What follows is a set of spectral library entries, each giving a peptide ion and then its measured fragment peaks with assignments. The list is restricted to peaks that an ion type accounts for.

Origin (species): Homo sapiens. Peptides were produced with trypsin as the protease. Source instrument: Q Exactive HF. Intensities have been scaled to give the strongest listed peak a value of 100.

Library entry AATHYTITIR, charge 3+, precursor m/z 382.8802
- [110.071,66] = imm H
- [115.087,49] = a2
- [136.076,23] = imm Y
- [143.081,20] = b2
- [158.092,7] = y1-NH3
- [175.119,43] = y1
- [187.144,18] = int(TI-CO)
- [211.119,8] = int(TH-CO)
- [215.139,10] = int(TI)
- [221.103,6] = int(TH-H2O)
- [239.114,45] = int(TH)
- [271.176,7] = y2-NH3
- [273.135,11] = int(HY-CO)
- [288.203,18] = y2
- [292.140,7] = int(ATH-H2O)
- [301.130,15] = int(HY)
- [310.150,14] = int(ATH)
- [353.194,4] = a4
- [372.224,6] = y3-NH3
- [381.188,7] = b4
- [389.251,65] = y3
- [402.177,11] = int(THY)
- [443.251,11] = y7-H2O++
- [452.256,38] = y7++
- [473.211,3] = int(ATHY)
- [493.776,4] = y8-H2O++
- [502.335,24] = y4
- [502.779,8] = y8++
- [516.255,4] = a5
- [538.302,6] = y9++
- [544.253,6] = b5
- [585.374,5] = y5-H2O
- [603.383,54] = y5
- [627.289,10] = b6-H2O
- [645.299,10] = b6
- [748.438,10] = y6-H2O
- [766.446,100] = y6
- [903.506,8] = y7
Posterior probability: 99%

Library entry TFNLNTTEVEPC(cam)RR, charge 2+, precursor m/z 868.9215
- [112.087,16] = imm R-NH3
- [120.081,25] = imm F
- [133.043,15] = imm C(cam)
- [175.119,100] = y1
- [200.139,13] = int(NL-CO)
- [216.098,10] = int(NT)
- [221.128,49] = a2
- [228.134,17] = int(NL)
- [249.124,33] = b2
- [363.166,41] = b3
- [476.249,13] = b4
- [571.277,33] = y4-NH3
- [588.304,46] = y4
- [687.841,11] = y11++
- [700.318,25] = y5-NH3
- [744.867,31] = y12++
- [799.390,16] = y6-NH3
- [816.409,15] = y6
- [818.398,13] = y13++
- [859.925,55] = parent-H2O++
- [860.411,100] = parent-NH3++
- [928.425,12] = y7-NH3
- [1029.472,24] = y8-NH3
- [1130.529,28] = y9-NH3
- [1244.577,35] = y10-NH3
- [1261.584,11] = y10
- [1357.648,12] = y11-NH3
- [1471.687,14] = y12-NH3
- [1562.732,16] = b13
Posterior probability: 99%

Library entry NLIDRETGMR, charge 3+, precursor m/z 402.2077
- [112.087,9] = imm R-NH3
- [158.092,21] = y1-NH3
- [175.119,83] = y1
- [200.139,58] = a2
- [228.135,8] = b2
- [363.181,13] = y3
- [366.679,5] = y6-NH3++
- [375.190,40] = y6++
- [423.697,9] = y7-H2O++
- [432.703,88] = y7++
- [464.227,11] = y4
- [480.241,7] = y8-H2O++
- [489.246,100] = y8++
- [545.787,17] = y9++
- [593.269,11] = y5
- [847.371,14] = y7-NH3
Posterior probability: 99%

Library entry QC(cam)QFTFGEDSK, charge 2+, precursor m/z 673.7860
- [120.081,52] = imm F
- [129.102,96] = y1-H2O
- [130.086,42] = y1-NH3
- [147.113,100] = y1
- [234.145,52] = y2
- [271.085,15] = b2-H2O
- [272.069,30] = b2-NH3
- [289.097,24] = b2
- [349.171,21] = y3
- [400.125,22] = b3-NH3
- [535.237,42] = y5
- [664.779,22] = parent-H2O++
- [682.304,42] = y6
- [783.354,51] = y7
- [930.419,32] = y8
Posterior probability: 99%

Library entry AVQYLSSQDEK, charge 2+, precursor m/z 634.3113
- [129.102,85] = y1-H2O
- [130.086,16] = y1-NH3
- [136.076,28] = imm Y
- [143.118,97] = a2
- [147.113,24] = y1
- [171.113,43] = b2
- [201.123,9] = int(LS)
- [228.135,14] = int(VQ)
- [258.145,20] = y2-H2O
- [264.134,20] = int(QY-CO)
- [276.155,20] = y2
- [292.129,9] = int(QY)
- [299.172,51] = b3
- [391.184,17] = y3
- [462.236,8] = b4
- [540.253,33] = y9-H2O++
- [606.272,30] = y5
- [675.293,9] = y6-H2O
- [693.305,100] = y6
- [806.391,58] = y7
- [969.453,68] = y8
- [1080.485,27] = y9-NH3
- [1097.507,16] = y9
Posterior probability: 99%